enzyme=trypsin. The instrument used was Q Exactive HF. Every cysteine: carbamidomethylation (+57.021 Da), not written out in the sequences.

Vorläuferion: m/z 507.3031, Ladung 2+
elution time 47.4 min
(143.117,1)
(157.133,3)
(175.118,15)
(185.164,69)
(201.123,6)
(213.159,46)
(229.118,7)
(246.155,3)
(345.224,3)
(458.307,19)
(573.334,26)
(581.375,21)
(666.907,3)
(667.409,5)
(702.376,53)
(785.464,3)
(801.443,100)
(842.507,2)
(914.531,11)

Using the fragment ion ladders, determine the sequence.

The precursor has m/z 507.3031 and charge 2+, which gives a neutral mass of 1012.592 Da.

y series, read from the C-terminus, beginning at water plus a proton (19.018):
y1 175.118: +156.100 = R
y2 246.155: +71.037 = A
y3 345.224: +99.069 = V
y4 458.307: +113.083 = L/I
y5 573.334: +115.027 = D
y6 702.376: +129.042 = E
y7 801.443: +99.067 = V
y8 914.531: +113.088 = L/I
Step from the final y ion to the whole peptide (MH+): 99.07 = V

Result: VLVEDLVAR, 1012.592 Da (calculated). The steps do not tell L from I, so the letters chosen there are not shown by the ladders.

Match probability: 99%
Matched peaks: y7 at 801.443, a2 at 185.164, y6 at 702.376, b2 at 213.159, y5 at 573.334, y4 at 458.307, y1 at 175.118, y8 at 914.531, int(VE) at 229.118, int(VE-CO) at 201.123, y2 at 246.155, y3 at 345.224